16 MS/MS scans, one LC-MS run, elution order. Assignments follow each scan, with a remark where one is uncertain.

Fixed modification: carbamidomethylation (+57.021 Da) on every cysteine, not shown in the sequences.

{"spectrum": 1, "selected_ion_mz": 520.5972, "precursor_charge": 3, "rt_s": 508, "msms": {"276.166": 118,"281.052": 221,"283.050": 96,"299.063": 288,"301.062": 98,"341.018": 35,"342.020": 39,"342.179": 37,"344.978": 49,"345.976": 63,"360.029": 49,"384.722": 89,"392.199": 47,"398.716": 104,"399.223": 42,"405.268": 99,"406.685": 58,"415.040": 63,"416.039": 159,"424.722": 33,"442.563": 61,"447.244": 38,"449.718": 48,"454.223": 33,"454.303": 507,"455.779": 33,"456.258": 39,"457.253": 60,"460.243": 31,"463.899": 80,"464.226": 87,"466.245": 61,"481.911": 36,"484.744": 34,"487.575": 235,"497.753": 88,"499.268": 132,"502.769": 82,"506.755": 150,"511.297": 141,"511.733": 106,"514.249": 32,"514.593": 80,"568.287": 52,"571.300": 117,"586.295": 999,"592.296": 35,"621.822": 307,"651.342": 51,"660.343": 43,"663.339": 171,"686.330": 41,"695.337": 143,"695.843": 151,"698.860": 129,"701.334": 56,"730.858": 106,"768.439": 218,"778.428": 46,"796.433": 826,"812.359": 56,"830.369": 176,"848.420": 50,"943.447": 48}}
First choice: VAM[+15.9949]THRPGGVYEAR
Posterior probability: 0.90
Monoisotopic mass: 1558.7674 Da
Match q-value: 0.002
Peak assignments: y8(2+) at 424.722; y12(3+) at 463.899; y13(3+) at 487.575; parent-CH4SO(3+) at 499.268; y9(2+) at 502.769; parent-H2O(3+) at 514.593; y10(2+) at 571.300; y11(2+) at 621.822; y12-CH4SO(2+) at 663.339; y12-H2O(2+) at 686.330; y12(2+) at 695.337; y12(2+) M+1 at 695.843; y13-CH4SO(2+) at 698.860; y13(2+) at 730.858; y8 at 848.420

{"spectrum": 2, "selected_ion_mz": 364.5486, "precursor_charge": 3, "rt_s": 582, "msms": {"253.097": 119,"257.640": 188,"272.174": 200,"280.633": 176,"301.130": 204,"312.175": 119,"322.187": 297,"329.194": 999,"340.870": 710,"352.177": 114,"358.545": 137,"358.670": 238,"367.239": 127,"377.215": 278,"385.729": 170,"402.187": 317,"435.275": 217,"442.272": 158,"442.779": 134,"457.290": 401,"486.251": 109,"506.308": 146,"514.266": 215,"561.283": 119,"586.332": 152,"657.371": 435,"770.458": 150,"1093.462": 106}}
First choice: ISARSAAIFR
Posterior probability: 0.90
Monoisotopic mass: 1090.6247 Da
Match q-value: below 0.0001
Peak assignments: y2 at 322.187; b7(2+) at 329.194; parent-H2O(3+) at 358.545; b8-NH3(2+) at 377.215; b8(2+) at 385.729; y3 at 435.275; y4 at 506.308; b6 at 586.332; b7 at 657.371; b8 at 770.458

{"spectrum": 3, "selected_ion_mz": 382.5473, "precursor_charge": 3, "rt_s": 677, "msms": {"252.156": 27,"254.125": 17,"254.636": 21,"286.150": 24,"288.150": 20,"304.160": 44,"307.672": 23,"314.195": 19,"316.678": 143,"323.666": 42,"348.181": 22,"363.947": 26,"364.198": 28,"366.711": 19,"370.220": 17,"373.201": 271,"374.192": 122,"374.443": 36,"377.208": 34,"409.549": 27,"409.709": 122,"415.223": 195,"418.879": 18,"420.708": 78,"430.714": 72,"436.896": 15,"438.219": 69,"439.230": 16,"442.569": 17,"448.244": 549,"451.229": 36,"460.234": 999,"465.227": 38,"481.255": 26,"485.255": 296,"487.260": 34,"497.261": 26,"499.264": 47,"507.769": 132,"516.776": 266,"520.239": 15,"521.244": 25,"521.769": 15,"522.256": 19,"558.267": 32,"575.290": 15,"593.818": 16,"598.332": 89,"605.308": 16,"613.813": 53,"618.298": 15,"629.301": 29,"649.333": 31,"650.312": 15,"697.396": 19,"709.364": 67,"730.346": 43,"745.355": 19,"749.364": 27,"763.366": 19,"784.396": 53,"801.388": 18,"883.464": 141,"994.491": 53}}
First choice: LLTADETARR
Posterior probability: 0.99
Monoisotopic mass: 1144.6200 Da
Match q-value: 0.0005
Peak assignments: y4(2+) at 252.156; y5-H2O(2+) at 307.672; y2-NH3 at 314.195; y5(2+) at 316.678; y6(2+) at 374.192; y7(2+) at 409.709; y8-H2O(2+) at 451.229; y8(2+) at 460.234; y9-H2O(2+) at 507.769; y9(2+) at 516.776; y6-NH3 at 730.346; y7-NH3 at 801.388

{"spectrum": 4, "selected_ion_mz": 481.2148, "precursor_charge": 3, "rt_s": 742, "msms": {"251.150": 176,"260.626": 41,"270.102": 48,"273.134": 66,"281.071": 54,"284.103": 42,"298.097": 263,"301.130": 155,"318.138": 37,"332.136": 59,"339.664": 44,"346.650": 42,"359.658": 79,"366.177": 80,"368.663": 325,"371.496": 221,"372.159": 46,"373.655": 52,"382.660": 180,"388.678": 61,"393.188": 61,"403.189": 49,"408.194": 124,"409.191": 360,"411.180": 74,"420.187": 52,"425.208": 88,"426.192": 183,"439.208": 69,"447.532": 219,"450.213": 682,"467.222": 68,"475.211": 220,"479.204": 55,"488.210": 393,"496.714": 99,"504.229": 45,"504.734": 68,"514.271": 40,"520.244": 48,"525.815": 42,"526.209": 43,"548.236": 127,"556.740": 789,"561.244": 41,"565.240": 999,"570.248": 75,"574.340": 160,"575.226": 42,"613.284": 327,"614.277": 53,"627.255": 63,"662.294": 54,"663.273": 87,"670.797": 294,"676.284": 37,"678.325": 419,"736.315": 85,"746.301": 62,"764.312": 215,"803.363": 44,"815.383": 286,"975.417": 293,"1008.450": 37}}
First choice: TDLHCHLDGSMR
Posterior probability: 0.99
Monoisotopic mass: 1440.6238 Da
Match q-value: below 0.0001
Peak assignments: LH internal at 251.150; HC-CO internal at 270.102; HC internal at 298.097; y6(2+) at 339.664; DLH internal at 366.177; y9(3+) at 371.496; b6-H2O(2+) at 373.655; b6(2+) at 382.660; y3 at 393.188; y7(2+) at 408.194; y10(3+) at 409.191; LHC internal at 411.180; b7(2+) at 439.208; y11(3+) at 447.532; y4 at 450.213; b4 at 467.222; parent-H2O(3+) at 475.211; y8-H2O(2+) at 479.204; y8(2+) at 488.210; b8(2+) at 496.714; DLHC internal at 526.209; LHCH internal at 548.236; y9(2+) at 556.740; y5 at 565.240; y10(2+) at 613.284; b5 at 627.255; y11(2+) at 670.797; y6 at 678.325; a6 at 736.315; b6-H2O at 746.301; b6 at 764.312; y7 at 815.383; y8 at 975.417

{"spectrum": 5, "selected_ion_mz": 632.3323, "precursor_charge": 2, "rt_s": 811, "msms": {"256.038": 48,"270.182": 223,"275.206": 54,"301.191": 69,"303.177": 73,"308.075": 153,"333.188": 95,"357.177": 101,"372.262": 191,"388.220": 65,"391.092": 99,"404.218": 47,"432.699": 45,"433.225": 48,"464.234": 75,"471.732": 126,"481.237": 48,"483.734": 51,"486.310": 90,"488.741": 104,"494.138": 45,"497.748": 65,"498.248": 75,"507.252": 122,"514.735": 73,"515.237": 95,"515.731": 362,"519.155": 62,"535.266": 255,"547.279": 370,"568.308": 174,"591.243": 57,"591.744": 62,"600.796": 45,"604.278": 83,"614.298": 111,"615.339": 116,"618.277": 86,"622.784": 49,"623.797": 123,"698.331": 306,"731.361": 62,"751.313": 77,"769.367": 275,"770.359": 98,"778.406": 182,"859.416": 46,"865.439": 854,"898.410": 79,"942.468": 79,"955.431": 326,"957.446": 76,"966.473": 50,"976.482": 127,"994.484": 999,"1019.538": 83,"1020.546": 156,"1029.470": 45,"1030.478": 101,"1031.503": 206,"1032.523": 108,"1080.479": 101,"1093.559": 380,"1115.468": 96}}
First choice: GLVESYENPKK
Posterior probability: 0.99
Monoisotopic mass: 1262.6507 Da
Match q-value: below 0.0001
Peak assignments: b3 at 270.182; y2 at 275.206; y3 at 372.262; y7(2+) at 433.225; y4 at 486.310; y8-H2O(2+) at 488.741; y8(2+) at 497.748; y8(2+) M+1 at 498.248; y9(2+) at 547.279; y5 at 615.339; y6 at 778.406; y7 at 865.439; y8-H2O at 976.482; y8 at 994.484; y9 at 1093.559

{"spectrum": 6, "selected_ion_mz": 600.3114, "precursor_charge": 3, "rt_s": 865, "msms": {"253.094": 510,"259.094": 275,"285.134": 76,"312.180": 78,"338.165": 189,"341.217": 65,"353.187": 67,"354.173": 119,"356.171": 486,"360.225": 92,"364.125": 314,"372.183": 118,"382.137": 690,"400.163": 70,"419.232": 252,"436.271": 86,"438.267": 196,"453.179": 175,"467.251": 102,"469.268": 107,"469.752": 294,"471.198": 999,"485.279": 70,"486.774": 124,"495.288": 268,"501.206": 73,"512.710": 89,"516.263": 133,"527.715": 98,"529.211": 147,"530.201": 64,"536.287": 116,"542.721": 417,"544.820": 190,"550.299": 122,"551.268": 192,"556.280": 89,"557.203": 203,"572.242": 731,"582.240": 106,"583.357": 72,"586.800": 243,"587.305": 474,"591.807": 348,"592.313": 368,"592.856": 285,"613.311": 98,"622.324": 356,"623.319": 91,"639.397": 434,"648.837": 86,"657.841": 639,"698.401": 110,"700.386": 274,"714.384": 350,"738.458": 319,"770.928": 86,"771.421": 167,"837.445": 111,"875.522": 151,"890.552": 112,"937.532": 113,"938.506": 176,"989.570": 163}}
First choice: EEILAAGGSLSHHHGVGK
Posterior probability: 0.90
Monoisotopic mass: 1797.9122 Da
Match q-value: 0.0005
Peak assignments: b2 at 259.094; y4 at 360.225; b3 at 372.183; b4-H2O at 467.251; y12(2+) at 586.800; y13-H2O(2+) at 613.311; y13(2+) at 622.324; y14-H2O(2+) at 648.837; y14(2+) at 657.841; y15(2+) at 714.384; y16(2+) at 770.928

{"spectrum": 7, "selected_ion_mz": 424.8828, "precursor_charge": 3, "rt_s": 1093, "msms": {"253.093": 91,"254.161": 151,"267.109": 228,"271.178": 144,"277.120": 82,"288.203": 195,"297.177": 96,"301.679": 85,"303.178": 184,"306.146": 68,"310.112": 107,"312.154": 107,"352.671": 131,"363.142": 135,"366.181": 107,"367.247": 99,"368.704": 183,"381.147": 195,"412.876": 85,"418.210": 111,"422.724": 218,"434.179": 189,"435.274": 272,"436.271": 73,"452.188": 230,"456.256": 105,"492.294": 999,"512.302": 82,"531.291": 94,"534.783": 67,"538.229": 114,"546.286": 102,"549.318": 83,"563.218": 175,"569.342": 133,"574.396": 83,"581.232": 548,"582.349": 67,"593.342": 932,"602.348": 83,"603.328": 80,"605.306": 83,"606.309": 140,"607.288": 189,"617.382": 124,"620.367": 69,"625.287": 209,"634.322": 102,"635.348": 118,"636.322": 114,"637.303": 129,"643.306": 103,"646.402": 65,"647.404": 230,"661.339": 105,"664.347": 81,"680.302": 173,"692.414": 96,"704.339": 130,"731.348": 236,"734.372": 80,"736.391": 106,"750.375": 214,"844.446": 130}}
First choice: ADEILGQHFSR
Posterior probability: 0.90
Monoisotopic mass: 1271.6258 Da
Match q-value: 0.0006
Peak assignments: y6(2+) at 366.181; y7(2+) at 422.724; y9-H2O(2+) at 534.783; y4 at 546.286; y6 at 731.348; y7 at 844.446

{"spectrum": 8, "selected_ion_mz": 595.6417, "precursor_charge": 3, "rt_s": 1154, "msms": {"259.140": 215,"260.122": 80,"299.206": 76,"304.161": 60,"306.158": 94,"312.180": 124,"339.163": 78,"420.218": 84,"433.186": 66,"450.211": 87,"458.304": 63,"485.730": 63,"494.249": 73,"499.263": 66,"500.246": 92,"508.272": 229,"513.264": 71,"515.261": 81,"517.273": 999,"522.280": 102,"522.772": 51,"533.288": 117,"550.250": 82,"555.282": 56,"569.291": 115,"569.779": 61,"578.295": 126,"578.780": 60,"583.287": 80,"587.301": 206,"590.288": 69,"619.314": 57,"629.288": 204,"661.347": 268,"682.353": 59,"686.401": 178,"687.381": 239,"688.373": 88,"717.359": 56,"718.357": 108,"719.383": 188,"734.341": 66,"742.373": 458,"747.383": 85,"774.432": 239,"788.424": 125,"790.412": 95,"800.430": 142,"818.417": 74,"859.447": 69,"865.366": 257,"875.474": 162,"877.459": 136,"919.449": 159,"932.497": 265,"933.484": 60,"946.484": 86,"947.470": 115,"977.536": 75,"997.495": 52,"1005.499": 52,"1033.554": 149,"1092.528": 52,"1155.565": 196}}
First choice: SAHREFGNAEVEVLAR
Posterior probability: 0.90
Monoisotopic mass: 1783.8965 Da
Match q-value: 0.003
Peak assignments: b8(2+) at 450.211; y4 at 458.304; b9(2+) at 485.730; b10(2+) at 550.250
Probable co-eluting peptide: SATGTLQQVMR (2+), giving b3 at 260.122; y2 at 306.158; y4 at 533.288; y5 at 661.347; y6 at 774.432; y7 at 875.474; y8 at 932.497

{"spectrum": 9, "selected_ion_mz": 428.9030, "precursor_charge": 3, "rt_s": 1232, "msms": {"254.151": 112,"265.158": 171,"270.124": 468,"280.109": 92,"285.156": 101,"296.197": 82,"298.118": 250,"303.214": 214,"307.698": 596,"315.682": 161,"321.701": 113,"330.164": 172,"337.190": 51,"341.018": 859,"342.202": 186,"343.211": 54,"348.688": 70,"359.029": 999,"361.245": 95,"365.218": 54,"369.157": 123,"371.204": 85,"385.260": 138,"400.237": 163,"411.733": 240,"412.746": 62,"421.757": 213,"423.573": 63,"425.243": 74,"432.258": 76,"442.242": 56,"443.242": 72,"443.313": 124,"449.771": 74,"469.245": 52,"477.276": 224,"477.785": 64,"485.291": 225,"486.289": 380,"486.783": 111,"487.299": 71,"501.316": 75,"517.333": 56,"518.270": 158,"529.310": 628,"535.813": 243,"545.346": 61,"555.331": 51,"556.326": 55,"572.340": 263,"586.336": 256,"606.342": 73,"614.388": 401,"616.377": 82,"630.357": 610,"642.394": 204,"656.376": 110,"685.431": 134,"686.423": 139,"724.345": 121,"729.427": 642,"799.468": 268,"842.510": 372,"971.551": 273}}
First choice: EWAVNLEAKPK
Posterior probability: 0.90
Monoisotopic mass: 1283.6874 Da
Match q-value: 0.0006
Peak assignments: b2-H2O at 298.118; b3-H2O at 369.157; y7(2+) at 400.237; y8(2+) at 449.771; y9(2+) at 485.291; y5 at 572.340; y6 at 685.431; y7 at 799.468
Probable co-eluting peptide: LTVEIVTPEKR (3+), giving y2 at 303.214; y3 at 432.258; y4 at 529.310; y5 at 630.357; y6 at 729.427; y7 at 842.510; y8 at 971.551

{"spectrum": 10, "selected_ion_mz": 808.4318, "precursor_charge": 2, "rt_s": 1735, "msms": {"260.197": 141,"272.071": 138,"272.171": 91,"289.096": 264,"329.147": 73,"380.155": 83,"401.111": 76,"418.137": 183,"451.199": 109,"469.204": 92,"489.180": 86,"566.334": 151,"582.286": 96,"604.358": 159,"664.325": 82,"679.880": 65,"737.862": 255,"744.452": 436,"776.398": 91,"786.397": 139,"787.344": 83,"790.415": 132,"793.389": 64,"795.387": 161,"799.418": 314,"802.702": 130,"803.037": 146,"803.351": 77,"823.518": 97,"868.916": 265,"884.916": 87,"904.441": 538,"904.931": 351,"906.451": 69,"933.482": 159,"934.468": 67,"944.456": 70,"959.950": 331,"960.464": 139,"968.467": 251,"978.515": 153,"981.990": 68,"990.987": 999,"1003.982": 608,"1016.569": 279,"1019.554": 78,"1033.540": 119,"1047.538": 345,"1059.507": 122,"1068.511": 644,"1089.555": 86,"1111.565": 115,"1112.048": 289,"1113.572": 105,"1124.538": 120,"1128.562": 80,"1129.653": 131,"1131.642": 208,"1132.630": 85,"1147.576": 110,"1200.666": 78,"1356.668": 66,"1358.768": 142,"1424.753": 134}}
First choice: EQGTAILDDVAKDLK
Posterior probability: 0.90
Monoisotopic mass: 1614.8465 Da
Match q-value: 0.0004
Peak assignments: y2 at 260.197; b5-H2O at 469.204; b6-H2O at 582.286; y13(2+) at 679.880; parent-H2O(2+) at 799.418; y9 at 1016.569; y10 at 1129.653; y11 at 1200.666; b13 at 1356.668; y13 at 1358.768

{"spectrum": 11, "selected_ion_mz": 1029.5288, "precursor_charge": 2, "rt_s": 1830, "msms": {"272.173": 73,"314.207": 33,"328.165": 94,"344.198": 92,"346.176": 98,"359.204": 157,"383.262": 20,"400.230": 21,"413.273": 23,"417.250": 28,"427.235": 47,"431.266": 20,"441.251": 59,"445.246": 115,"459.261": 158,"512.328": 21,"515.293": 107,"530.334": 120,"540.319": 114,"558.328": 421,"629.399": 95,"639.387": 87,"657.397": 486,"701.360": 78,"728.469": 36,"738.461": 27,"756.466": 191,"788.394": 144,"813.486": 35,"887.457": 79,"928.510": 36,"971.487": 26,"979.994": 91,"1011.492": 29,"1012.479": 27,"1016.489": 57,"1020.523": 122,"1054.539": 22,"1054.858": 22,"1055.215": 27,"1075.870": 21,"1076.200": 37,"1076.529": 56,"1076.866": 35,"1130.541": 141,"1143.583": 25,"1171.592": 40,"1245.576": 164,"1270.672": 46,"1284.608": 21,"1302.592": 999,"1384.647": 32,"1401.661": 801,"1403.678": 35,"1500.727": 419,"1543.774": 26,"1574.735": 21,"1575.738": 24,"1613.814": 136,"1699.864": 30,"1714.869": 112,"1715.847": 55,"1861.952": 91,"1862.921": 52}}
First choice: VPFTLVVGDNEVSGEGVSPR
Posterior probability: 0.99
Monoisotopic mass: 2057.0429 Da
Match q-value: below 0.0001
Peak assignments: y2 at 272.173; TLV internal at 314.207; PFT-H2O internal at 328.165; b3 at 344.198; PFT internal at 346.176; y3 at 359.204; TLVV internal at 413.273; a4 at 417.250; b4-H2O at 427.235; y4-NH3 at 441.251; b4 at 445.246; PFTL internal at 459.261; y5 at 515.293; a5 at 530.334; b5-H2O at 540.319; b5 at 558.328; a6 at 629.399; b6-H2O at 639.387; b6 at 657.397; y7 at 701.360; a7 at 728.469; b7-H2O at 738.461; b7 at 756.466; y8 at 788.394; b8 at 813.486; y9 at 887.457; b9 at 928.510; y19-NH3(2+) at 971.487; y19(2+) at 979.994; y10 at 1016.489; parent-H2O(2+) at 1020.523; y11 at 1130.541; b11 at 1171.592; y12 at 1245.576; b12 at 1270.672; y13 at 1302.592; y14-NH3 at 1384.647; y14 at 1401.661; y15 at 1500.727; b15 at 1543.774; y16 at 1613.814; b17 at 1699.864; y17 at 1714.869; y18 at 1861.952

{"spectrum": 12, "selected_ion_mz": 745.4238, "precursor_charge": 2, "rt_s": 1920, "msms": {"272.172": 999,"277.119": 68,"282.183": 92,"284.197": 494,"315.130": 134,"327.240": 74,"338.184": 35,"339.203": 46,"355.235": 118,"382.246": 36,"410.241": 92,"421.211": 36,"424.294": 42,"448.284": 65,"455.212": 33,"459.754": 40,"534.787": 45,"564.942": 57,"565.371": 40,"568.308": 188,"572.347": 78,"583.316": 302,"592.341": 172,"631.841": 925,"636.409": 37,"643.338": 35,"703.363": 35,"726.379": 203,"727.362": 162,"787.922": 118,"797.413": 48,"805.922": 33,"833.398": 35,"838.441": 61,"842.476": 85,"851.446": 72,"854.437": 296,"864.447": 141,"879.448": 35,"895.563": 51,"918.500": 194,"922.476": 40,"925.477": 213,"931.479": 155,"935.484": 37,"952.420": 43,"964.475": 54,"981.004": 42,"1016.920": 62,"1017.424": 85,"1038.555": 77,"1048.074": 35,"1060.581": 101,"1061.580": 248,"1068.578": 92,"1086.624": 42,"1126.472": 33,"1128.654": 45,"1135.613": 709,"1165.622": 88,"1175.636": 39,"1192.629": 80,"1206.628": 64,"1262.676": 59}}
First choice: GLLAPLAGAPLEDPR
Posterior probability: 0.99
Monoisotopic mass: 1488.8300 Da
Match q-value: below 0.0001
Peak assignments: y2 at 272.172; LAP internal at 282.183; b3 at 284.197; a4 at 327.240; PLAG internal at 339.203; b4 at 355.235; PLAGA internal at 410.241; PLED internal at 455.212; b6 at 565.371; y11(2+) at 568.308; b7 at 636.409; y6 at 726.379; y7 at 797.413; y8 at 854.437; y9 at 925.477; y10 at 1038.555; y11 at 1135.613

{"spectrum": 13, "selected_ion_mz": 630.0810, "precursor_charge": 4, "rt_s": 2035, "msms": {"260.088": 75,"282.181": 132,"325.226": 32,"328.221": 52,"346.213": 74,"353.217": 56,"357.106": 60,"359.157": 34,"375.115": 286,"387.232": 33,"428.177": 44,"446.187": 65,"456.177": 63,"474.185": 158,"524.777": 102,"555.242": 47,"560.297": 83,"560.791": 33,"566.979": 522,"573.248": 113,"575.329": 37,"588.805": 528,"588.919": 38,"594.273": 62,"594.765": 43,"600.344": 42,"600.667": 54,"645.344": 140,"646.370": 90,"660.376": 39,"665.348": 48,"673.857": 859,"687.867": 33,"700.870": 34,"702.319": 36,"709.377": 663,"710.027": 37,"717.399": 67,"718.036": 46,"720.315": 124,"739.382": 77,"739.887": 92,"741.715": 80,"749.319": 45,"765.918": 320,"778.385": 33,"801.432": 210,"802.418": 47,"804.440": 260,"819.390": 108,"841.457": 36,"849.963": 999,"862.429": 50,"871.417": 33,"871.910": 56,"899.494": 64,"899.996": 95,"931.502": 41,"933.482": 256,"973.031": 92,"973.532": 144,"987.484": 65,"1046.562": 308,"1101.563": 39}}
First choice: DSGDVVFVPALAGLGAPHWRPEAR
Posterior probability: 0.99
Monoisotopic mass: 2516.2924 Da
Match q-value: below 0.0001
Peak assignments: b3 at 260.088; PAL internal at 282.181; VVF internal at 346.213; PALA internal at 353.217; b4-H2O at 357.106; SGDV internal at 359.157; b4 at 375.115; a5 at 446.187; b5-H2O at 456.177; b5 at 474.185; y8(2+) at 524.777; b6-H2O at 555.242; y9(2+) at 560.297; y16(3+) at 566.979; b6 at 573.248; y10(2+) at 588.805; y11(2+) at 645.344; y12-NH3(2+) at 665.348; y12(2+) at 673.857; y13-NH3(2+) at 700.870; b7-H2O at 702.319; y13(2+) at 709.377; b7 at 720.315; y14(2+) at 765.918; y15(2+) at 801.432; b8 at 819.390; y16-NH3(2+) at 841.457; y16(2+) at 849.963; y17(2+) at 899.494; y17(2+) M+1 at 899.996; y7-H2O at 933.482; y18(2+) at 973.031; y18(2+) M+1 at 973.532; b10 at 987.484; y9-H2O at 1101.563

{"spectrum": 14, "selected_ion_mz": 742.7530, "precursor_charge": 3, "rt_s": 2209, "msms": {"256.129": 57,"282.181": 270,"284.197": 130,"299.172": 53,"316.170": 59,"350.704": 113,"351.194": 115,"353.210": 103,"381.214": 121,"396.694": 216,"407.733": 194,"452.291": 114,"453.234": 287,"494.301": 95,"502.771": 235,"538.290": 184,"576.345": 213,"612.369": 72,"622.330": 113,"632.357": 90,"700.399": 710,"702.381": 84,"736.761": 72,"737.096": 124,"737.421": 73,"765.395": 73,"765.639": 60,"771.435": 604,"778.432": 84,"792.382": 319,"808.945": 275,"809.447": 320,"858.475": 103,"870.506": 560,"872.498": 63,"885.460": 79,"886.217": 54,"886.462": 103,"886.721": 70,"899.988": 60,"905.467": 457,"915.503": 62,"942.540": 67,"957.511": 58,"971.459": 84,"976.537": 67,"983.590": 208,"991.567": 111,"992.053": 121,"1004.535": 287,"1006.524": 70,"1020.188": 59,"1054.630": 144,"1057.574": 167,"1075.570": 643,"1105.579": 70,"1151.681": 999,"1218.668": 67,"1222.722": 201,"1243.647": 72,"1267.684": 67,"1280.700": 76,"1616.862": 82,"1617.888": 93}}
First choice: HPAVGGLCLVAPALVAPEVLSR
Posterior probability: 0.90
Monoisotopic mass: 2225.2354 Da
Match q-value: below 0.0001
Peak assignments: PAL internal at 282.181; LVA internal at 284.197; y6(2+) at 350.704; b8(2+) at 396.694; PALVA internal at 452.291; b9(2+) at 453.234; b10(2+) at 502.771; b11(2+) at 538.290; y11(2+) at 576.345; b13(2+) at 622.330; b7 at 632.357; y6 at 700.399; y7 at 771.435; b8 at 792.382; y8 at 870.506; b9 at 905.467; a10 at 976.537; y9 at 983.590; b10 at 1004.535; y10 at 1054.630; b11 at 1075.570; y11 at 1151.681; y12 at 1222.722

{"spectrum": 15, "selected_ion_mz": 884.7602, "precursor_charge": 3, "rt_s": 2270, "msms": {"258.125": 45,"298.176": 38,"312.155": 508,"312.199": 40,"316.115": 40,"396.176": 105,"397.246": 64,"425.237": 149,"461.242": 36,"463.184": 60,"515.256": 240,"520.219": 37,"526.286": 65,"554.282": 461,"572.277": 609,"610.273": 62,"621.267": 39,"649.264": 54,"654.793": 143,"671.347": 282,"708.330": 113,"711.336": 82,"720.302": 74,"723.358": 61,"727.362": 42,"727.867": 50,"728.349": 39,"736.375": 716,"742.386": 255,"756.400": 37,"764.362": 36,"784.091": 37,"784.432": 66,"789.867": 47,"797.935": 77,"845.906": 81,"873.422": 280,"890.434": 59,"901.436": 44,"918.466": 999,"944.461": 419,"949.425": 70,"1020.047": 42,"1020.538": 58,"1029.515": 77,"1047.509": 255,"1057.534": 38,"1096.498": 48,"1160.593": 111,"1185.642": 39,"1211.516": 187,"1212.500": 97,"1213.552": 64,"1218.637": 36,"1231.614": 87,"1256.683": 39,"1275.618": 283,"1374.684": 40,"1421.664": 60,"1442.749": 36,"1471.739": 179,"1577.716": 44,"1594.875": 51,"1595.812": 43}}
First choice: FVVDSSEGQFDPISSIAMAVGPQDR
Posterior probability: 0.99
Monoisotopic mass: 2651.2537 Da
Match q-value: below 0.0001
Peak assignments: PIS internal at 298.176; b4 at 461.242; y4 at 515.256; y5 at 572.277; y6 at 671.347; y7 at 742.386; y8 at 873.422; y9 at 944.461; b9 at 949.425; y10 at 1057.534; b10 at 1096.498; b11 at 1211.516; y12 at 1231.614; b13 at 1421.664; b15-H2O at 1577.716

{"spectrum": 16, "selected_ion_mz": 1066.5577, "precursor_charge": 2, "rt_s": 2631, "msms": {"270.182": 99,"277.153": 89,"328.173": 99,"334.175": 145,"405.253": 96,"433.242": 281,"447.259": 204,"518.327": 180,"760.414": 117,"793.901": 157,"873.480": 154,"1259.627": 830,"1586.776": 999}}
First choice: VGIYLPMVPEAAVAMLACAR
Posterior probability: 0.60
Peak assignments: b3 at 270.182; IY internal at 277.153; GIY internal at 334.175; b4 at 433.242; GIYL internal at 447.259; y15(2+) at 793.901; b8 at 873.480; y12 at 1259.627; y15 at 1586.776

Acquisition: The sample was obtained from Myxococcus xanthus DK 1622. The study asks how the phosphorylated single-domain response regulator EpsW activates exopolysaccharide biosynthesis in Myxococcus xanthus. It compares whole-cell proteomes of an epsW deletion mutant and wild type, and uses MiniTurbo proximity labelling (mTurbo-EpsW versus an sfGFP-mTurbo control) in wild type, difE and difD difG mutant backgrounds to find EpsW interaction partners. Sample conditions: strain: DK1622 background; material: cells. The peptides come from proteins digested with trypsin. The mass spectrometer used was Orbitrap Exploris 480, with HCD as the fragmentation method.